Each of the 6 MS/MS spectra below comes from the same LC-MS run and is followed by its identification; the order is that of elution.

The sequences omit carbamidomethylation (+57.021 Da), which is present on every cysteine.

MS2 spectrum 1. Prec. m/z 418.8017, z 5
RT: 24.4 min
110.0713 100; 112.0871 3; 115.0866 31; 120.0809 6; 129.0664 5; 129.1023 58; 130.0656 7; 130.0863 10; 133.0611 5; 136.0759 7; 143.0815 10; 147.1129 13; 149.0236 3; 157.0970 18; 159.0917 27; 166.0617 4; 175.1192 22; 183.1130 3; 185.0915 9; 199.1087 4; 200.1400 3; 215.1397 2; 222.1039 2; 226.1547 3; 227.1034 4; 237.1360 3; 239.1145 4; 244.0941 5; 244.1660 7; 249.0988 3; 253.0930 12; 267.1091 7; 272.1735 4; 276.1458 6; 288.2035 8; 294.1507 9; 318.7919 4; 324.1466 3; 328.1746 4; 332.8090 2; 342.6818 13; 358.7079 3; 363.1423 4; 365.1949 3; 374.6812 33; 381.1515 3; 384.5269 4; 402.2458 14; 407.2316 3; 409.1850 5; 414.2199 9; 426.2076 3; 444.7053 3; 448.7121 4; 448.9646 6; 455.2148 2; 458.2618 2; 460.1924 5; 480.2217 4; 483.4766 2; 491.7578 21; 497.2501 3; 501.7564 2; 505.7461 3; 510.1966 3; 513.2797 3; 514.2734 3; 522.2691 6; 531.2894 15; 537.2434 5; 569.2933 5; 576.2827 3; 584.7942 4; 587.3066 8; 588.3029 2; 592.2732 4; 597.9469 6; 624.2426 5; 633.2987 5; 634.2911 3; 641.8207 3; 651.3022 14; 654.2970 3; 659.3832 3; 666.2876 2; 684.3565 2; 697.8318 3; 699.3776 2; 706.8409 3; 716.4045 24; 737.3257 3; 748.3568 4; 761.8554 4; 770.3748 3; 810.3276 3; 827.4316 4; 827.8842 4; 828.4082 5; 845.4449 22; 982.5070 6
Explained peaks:
  175.1192 y1 +R
  288.2035 y2 +I
  402.2458 y3 +N
  531.2894 y4 +E
  659.3832 y5 +K
  716.4045 y6 +G
  358.7079 y6++
  845.4449 y7 +E
  982.5070 y8 +H
  491.7578 y8++
  328.1746 y8+++
  584.7942 y9++ +W
  641.8207 y10++ +N
  770.3748 y12++ +QE
  827.8842 y13++ +D
  597.9469 y14+++ +H
  143.0815 b2 +AA
  513.2797 y4-H2O
  699.3776 y6-NH3
  827.4316 y7-H2O
  414.2199 y7-H2O++
  576.2827 y9-NH3++
  633.2987 y10-NH3++
  697.8318 y11-NH3++
  761.8554 y12-NH3++
  115.0866 a2
  129.0664 int AG
  129.1023 int GV-CO
  157.0970 int GV
  237.1360 int VH
  239.1145 int HE-CO
  244.0941 int DQ
  249.0988 int HE-H2O
  253.0930 int HD
  267.1091 int HE
  324.1466 int WH
  365.1949 int AGVH
  381.1515 int HDQ
  409.1850 int GVHD
  480.2217 int VHDQ
  510.1966 int HDQE
  110.0713 imm(H)
  112.0871 imm(R-NH3)
  159.0917 imm(W)
Call: AAGVHDQENWHEGKENIR
Confidence in the match: 0.99
Other candidates: none in contention
Chemical formula: C88H132N30O30
Error: -0.2 ppm
Matched intensity: 63%
Neutral mass: 2088.972 Da
Order taken from the database: G3-V4, Q7-E8

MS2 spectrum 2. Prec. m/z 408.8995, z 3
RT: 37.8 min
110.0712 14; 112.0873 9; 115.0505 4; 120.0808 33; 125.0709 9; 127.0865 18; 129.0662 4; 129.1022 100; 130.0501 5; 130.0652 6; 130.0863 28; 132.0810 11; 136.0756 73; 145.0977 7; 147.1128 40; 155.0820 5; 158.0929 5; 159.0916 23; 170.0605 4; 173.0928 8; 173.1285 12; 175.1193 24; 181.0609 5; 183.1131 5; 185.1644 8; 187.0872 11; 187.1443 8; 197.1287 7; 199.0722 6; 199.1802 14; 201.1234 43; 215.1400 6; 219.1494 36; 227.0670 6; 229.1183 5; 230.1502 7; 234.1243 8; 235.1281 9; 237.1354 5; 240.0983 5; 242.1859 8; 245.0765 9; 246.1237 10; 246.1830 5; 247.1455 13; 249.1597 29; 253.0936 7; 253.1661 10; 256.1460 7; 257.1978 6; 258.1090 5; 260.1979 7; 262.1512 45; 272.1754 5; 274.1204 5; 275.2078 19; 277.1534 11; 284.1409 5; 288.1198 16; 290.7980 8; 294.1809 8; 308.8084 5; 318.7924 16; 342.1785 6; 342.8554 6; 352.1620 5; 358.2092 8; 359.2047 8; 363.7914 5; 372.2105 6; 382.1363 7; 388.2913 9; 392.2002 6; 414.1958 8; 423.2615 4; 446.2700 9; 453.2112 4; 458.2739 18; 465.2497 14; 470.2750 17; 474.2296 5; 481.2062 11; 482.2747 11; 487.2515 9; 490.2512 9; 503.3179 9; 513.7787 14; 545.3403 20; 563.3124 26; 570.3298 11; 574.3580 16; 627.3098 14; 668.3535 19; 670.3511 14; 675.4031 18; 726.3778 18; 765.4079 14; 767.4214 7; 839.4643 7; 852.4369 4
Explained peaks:
  175.1193 y1 +R
  262.1512 y2 +S
  359.2047 y3 +P
  458.2739 y4 +V
  670.3511 y6 +PD
  470.2750 y8++ +IR
  563.3124 y9++ +W
  767.4214 b6
  482.2747 b8++ +VP
  158.0929 y1-NH3
  342.1785 y3-NH3
  112.0873 imm(R-NH3)
  159.0916 imm(W)
Call: VWIRPDVPSR
Confidence in the match: 0.99
Other candidates: none in contention
Chemical formula: C56H89N17O14
Error: -0.7 ppm
Matched intensity: 17%
Neutral mass: 1223.677 Da
Order taken from the database: I3-R4, P5-D6

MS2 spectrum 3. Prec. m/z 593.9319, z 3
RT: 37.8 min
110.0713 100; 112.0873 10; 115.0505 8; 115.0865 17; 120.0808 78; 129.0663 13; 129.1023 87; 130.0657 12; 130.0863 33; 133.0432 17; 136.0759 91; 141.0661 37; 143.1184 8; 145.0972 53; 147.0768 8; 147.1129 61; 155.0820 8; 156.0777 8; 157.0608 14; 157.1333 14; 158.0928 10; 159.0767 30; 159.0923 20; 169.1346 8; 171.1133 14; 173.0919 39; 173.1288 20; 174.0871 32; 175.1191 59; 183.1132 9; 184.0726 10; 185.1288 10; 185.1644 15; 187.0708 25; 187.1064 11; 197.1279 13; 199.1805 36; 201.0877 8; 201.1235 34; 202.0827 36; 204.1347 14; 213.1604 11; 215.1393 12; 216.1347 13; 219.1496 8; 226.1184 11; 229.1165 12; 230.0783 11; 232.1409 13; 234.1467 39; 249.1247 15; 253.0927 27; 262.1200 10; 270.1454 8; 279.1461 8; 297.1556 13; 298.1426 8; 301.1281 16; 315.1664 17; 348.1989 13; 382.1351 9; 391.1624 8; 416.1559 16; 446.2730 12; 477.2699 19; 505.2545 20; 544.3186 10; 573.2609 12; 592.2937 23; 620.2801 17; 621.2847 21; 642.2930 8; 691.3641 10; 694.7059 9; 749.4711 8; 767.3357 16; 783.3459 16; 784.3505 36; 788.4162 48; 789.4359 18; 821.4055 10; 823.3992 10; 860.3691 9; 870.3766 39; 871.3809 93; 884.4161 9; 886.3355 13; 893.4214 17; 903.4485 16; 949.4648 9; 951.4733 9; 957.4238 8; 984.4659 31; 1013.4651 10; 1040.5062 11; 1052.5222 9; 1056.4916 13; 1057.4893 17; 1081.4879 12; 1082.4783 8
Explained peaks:
  147.1129 y1 +K
  234.1467 y2 +S
  477.2699 y5 +GSV
  592.2937 y6 +D
  691.3641 y7 +V
  788.4162 y8 +P
  903.4485 y9 +D
  1040.5062 y10 +H
  187.0708 b2 +AD
  129.1023 y1-H2O
  130.0863 y1-NH3
  216.1347 y2-H2O
  159.0767 a2
  391.1624 int NFE
  416.1559 int YHD
  110.0713 imm(H)
  120.0808 imm(F)
  136.0759 imm(Y)
Call: ADNFEYHDPVDGSVSK
Confidence in the match: 0.99
Other candidates: none in contention
Chemical formula: C77H110N20O29
Error: -0.5 ppm
Matched intensity: 34%
Neutral mass: 1778.774 Da
Order taken from the database: A1-D2, N3-Y6, G12-V14
Likely interfering peptide: NSLSYDCIGR, 2+, precursor 592.77. Ions: y1 175.1191, b2 202.0827, y2 232.1409, b3 315.1664, y4 505.2545, y5 620.2801, y6 783.3459, y7 870.3766

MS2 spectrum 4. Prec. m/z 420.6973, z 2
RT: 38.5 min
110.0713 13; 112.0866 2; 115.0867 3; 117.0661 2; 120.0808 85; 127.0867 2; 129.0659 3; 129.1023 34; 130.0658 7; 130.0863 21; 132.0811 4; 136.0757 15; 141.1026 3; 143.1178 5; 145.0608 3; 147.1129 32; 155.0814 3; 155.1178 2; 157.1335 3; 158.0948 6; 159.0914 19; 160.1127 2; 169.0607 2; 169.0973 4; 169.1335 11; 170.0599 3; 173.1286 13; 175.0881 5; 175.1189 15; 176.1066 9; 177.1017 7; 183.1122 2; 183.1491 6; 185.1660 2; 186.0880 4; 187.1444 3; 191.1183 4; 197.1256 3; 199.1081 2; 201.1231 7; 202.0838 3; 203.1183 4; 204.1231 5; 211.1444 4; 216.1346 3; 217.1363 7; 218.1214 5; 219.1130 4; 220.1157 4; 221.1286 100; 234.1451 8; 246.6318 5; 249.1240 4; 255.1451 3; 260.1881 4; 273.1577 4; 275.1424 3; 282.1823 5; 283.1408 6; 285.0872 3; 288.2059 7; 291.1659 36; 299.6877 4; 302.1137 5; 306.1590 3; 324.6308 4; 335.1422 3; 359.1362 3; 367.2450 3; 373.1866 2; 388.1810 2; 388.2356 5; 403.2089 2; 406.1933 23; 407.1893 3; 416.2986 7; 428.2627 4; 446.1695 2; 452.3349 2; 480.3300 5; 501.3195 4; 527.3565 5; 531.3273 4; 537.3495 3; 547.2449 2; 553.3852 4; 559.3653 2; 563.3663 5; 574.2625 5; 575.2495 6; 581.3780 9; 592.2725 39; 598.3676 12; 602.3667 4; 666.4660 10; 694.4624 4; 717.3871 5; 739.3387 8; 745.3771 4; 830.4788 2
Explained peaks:
  147.1129 y1 +K
  234.1451 y2 +S
  291.1659 y3 +G
  406.1933 y4 +D
  592.2725 y5 +W
  739.3387 y6 +F
  249.1240 b2 +TF
  129.1023 y1-H2O
  130.0863 y1-NH3
  216.1346 y2-H2O
  273.1577 y3-H2O
  388.1810 y4-H2O
  574.2625 y5-H2O
  575.2495 y5-NH3
  221.1286 a2
  117.0661 int GS-CO
  145.0608 int GS
  302.1137 int WD
  359.1362 int WDG
  446.1695 int WDGS
  120.0808 imm(F)
  159.0914 imm(W)
Call: TFWDGSK
Confidence in the match: 0.99
Other candidates: none in contention
Chemical formula: C39H53N9O12
Error: -1.6 ppm
Matched intensity: 54%
Neutral mass: 839.380 Da
Order taken from the database: none

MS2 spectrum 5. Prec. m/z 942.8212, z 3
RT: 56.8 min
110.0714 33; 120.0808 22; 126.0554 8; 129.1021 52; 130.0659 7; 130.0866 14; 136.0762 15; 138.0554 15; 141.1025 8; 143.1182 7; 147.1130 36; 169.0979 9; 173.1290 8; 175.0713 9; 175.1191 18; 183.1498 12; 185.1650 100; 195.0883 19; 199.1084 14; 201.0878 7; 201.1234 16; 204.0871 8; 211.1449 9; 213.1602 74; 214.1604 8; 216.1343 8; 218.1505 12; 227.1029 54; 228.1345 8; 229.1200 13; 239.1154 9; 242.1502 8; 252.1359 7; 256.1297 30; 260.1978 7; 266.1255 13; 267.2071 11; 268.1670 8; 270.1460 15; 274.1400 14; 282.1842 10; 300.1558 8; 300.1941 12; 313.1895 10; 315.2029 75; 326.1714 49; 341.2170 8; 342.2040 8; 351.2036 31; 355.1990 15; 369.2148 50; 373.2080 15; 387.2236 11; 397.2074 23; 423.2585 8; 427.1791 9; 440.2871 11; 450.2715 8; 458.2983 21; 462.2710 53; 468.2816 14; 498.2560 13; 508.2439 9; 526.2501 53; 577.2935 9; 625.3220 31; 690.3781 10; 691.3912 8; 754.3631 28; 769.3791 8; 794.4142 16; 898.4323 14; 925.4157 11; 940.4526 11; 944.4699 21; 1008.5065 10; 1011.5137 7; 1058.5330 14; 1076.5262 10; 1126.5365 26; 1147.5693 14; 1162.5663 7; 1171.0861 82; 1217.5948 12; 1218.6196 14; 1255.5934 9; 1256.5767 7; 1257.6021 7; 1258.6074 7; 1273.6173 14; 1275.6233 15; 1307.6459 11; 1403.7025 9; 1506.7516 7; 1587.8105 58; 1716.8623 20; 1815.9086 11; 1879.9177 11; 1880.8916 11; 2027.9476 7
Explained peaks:
  147.1130 y1 +K
  218.1505 y2 +A
  315.2029 y3 +P
  462.2710 y4 +F
  577.2935 y5 +D
  690.3781 y6 +L
  1076.5262 y9 +EQE
  1147.5693 y10 +A
  1275.6233 y11 +Q
  1403.7025 y12 +K
  1587.8105 y14 +PS
  794.4142 y14++
  1716.8623 y15 +E
  1815.9086 y16 +V
  1008.5065 y18++ +AE
  1171.0861 y21++ +PEV
  1307.6459 y24++ +SSV
  213.1602 b2 +VL
  300.1941 b3 +S
  387.2236 b4 +S
  129.1021 y1-H2O
  130.0866 y1-NH3
  201.1234 y2-NH3
  1058.5330 y9-H2O
  1257.6021 y11-H2O
  1258.6074 y11-NH3
  1162.5663 y21-NH3++
  282.1842 b3-H2O
  369.2148 b4-H2O
  468.2816 b5-H2O
  185.1650 a2
  141.1025 int PA-CO
  169.0979 int PA
  175.0713 int SS
  199.1084 int PE-CO
  201.0878 int AE
  216.1343 int SK
  227.1029 int PE
  229.1200 int EV
  256.1297 int SSV-H2O
  274.1400 int SSV
  300.1558 int EVA
  313.1895 int PSK
  326.1714 int VPE
  397.2074 int PEVA
  526.2501 int PEVAE
  625.3220 int PEVAEV
  120.0808 imm(F)
Call: VLSSVPEVAEVEPSKQAEQELDFPAK
Confidence in the match: 0.99
Other candidates: none in contention
Chemical formula: C125H200N30O44
Error: +2.9 ppm
Matched intensity: 65%
Neutral mass: 2825.442 Da
Order taken from the database: V1-L2, P6-V8, A9-E10, P13-S14, E18-E20

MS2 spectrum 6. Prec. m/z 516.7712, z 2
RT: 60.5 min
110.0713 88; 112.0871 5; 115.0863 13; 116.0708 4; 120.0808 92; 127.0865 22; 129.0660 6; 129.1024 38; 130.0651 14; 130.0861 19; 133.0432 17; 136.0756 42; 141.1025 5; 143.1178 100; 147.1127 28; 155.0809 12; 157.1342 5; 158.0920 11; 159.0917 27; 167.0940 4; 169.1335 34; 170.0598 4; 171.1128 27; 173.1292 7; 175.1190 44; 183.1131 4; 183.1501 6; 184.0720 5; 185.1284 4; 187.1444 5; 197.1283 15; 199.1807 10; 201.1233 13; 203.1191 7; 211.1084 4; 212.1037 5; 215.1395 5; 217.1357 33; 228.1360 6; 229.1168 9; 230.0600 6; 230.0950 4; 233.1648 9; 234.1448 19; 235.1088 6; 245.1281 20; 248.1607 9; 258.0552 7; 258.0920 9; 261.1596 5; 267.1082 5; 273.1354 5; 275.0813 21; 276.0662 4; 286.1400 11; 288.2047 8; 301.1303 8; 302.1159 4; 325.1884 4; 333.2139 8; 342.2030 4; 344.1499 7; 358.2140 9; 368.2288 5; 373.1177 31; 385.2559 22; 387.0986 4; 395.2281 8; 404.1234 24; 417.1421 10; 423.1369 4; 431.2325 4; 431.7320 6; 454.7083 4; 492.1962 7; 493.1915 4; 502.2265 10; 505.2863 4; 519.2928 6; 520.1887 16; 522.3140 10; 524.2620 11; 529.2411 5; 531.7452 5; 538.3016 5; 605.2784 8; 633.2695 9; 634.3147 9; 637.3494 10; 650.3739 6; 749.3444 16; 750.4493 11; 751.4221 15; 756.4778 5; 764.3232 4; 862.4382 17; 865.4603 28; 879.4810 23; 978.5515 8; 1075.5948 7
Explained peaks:
  147.1127 y1 +K
  234.1448 y2 +S
  333.2139 y3 +V
  519.2928 y4 +W
  634.3147 y5 +D
  749.3444 y6 +D
  862.4382 y7 +L
  171.1128 b2 +GL
  129.1024 y1-H2O
  130.0861 y1-NH3
  143.1178 a2
  342.2030 int LLD
  417.1421 int DDW
  159.0917 imm(W)
Call: GLLDDWVSK
Confidence in the match: 0.99
Other candidates: none in contention
Chemical formula: C47H73N11O15
Error: -0.9 ppm
Matched intensity: 24%
Neutral mass: 1031.528 Da
Order taken from the database: G1-L2

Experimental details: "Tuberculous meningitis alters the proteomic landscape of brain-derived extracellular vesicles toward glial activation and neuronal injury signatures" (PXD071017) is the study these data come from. Sample organism: Oryctolagus cuniculus. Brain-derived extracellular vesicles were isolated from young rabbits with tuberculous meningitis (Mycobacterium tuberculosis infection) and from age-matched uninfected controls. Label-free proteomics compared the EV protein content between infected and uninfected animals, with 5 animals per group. Experimental condition: material: brain-derived extracellular vesicles. Protease: trypsin. These spectra were measured on Orbitrap Exploris 240.